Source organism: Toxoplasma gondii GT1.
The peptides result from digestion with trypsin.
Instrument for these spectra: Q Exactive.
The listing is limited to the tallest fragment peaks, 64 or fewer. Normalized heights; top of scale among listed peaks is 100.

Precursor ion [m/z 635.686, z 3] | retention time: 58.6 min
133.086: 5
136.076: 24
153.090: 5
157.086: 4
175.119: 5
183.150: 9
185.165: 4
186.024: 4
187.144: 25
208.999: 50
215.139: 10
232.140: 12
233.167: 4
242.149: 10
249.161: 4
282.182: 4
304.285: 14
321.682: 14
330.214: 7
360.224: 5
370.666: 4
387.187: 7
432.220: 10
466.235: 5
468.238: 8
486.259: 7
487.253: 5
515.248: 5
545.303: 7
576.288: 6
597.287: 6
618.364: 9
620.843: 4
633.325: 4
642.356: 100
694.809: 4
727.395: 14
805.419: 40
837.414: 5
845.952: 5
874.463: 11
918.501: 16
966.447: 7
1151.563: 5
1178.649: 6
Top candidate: IQSADLVFLLYPIAEGR (near certain, 99%)
Elemental formula: C89H141N21O25
Calculated monoisotopic mass: 1904.0407 Da
Share of listed intensity explained: 57%
Bonds covered: 11 of 16
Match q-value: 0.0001
Observed mass: 1904.036 Da
Order not fixed by the main ion series: I1-Q2, S3-D5, L6-V7, A14-E15
Fragment matches:
133.086: 5 n/a
136.076: 24 imm. Y
153.090: 5 n/a
157.086: 4 n/a
175.119: 5 y1
183.150: 9 n/a
185.165: 4 n/a
186.024: 4 n/a
187.144: 25 n/a
208.999: 50 n/a
215.139: 10 n/a
232.140: 12 y2
233.167: 4 n/a
242.149: 10 b2
249.161: 4 n/a
282.182: 4 int PIA
304.285: 14 n/a
321.682: 14 y6²⁺
330.214: 7 n/a
360.224: 5 int LVF
370.666: 4 n/a
387.187: 7 int SADL
432.220: 10 y4
466.235: 5 n/a
468.238: 8 n/a
486.259: 7 n/a
487.253: 5 a5
515.248: 5 b5
545.303: 7 y5
576.288: 6 n/a
597.287: 6 n/a
618.364: 9 n/a
620.843: 4 n/a
633.325: 4 n/a
642.356: 100 y6
694.809: 4 n/a
727.395: 14 b7
805.419: 40 y7
837.414: 5 n/a
845.952: 5 n/a
874.463: 11 b8
918.501: 16 y8
966.447: 7 n/a
1151.563: 5 n/a
1178.649: 6 y10